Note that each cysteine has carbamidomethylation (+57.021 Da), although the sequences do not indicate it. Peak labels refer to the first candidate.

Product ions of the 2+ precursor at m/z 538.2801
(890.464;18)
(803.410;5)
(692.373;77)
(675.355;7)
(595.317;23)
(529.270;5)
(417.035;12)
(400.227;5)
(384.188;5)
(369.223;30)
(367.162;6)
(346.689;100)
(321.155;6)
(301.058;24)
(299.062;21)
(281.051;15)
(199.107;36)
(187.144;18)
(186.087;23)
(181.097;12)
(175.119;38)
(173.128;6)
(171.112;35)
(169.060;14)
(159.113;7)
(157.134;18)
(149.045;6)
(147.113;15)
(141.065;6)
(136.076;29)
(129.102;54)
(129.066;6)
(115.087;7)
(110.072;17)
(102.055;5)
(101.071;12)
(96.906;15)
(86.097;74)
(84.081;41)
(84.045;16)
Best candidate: no reliable match

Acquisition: The biological material was derived from Phormidium sp. OSCR. The proteins underwent trypsin digestion. Spectra were recorded on Q Exactive using HCD fragmentation.